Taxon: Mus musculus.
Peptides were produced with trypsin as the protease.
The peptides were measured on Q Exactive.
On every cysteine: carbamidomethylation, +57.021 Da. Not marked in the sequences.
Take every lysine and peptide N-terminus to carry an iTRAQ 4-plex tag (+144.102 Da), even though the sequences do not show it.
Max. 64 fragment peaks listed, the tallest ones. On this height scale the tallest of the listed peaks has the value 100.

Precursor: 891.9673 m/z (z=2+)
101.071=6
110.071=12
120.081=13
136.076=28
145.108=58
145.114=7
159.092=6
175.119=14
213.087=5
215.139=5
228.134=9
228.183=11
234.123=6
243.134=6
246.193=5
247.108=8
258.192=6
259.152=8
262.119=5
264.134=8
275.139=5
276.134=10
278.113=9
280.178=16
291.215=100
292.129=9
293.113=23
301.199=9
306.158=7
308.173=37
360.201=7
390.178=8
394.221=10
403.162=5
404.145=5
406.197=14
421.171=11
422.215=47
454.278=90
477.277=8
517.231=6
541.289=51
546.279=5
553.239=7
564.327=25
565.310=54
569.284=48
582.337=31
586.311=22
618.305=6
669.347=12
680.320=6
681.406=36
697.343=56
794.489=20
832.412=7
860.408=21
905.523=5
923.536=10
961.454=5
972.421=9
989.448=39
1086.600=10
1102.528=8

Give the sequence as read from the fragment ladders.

The precursor ion (m/z 891.9673, charge 2+) has a neutral mass of 1781.920 Da.

Here is the y series, read from the C-terminus and starting from water plus a proton (19.018):
y1 291.215: +272.197 = K(+144.10)
y2 454.278: +163.063 = Y
y3 582.337: +128.059 = Q
y4 681.406: +99.069 = V
y5 794.489: +113.083 = L/I
y6 923.536: +129.047 = E
y7 1086.600: +163.064 = Y
The gap from the last y ion to the whole peptide (MH+) is 696.33, which corresponds to unidentified residues

b series | from N-terminus | start H+ (1.007):
b1 308.173: +307.166 = Y with the terminal +144.10
b2 422.215: +114.042 = N
b3 569.284: +147.069 = F
b4 697.343: +128.059 = Q
b5 860.408: +163.065 = Y
b6 989.448: +129.040 = E
b7 1102.528: +113.080 = L/I

The assignment is YNFQYELVQYK, and calculation gives its mass as 1781.923 Da. These steps cannot tell L from I.

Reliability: 99%
Identified fragments: y1 = 291.215, y2 = 454.278, intact tag = 145.108, b4 = 697.343, y3-NH3 = 565.310, a3 = 541.289, b3 = 569.284, b2 = 422.215, b6 = 989.448, b1 = 308.173, y4 = 681.406, y3 = 582.337, imm Y = 136.076, y3-H2O = 564.327, int. YE = 293.113, b5 = 860.408, y5 = 794.489, a1 = 280.178, int. YEL = 406.197, imm F = 120.081, a4 = 669.347, int. QYE = 421.171, int. FQ = 276.134, y7 = 1086.600, y6 = 923.536, a2 = 394.221, int. QY = 292.129, int. VQ = 228.134, b6-NH3 = 972.421, int. NFQ = 390.178, int. QY-CO = 264.134, b7 = 1102.528, a5 = 832.412, int. NFQY = 553.239, int. EL = 243.134, b4-NH3 = 680.320, imm Q = 101.071, int. NF-CO = 234.123, a6 = 961.454, int. EL-CO = 215.139, y6-H2O = 905.523, int. QYE-H2O = 403.162, int. NF = 262.119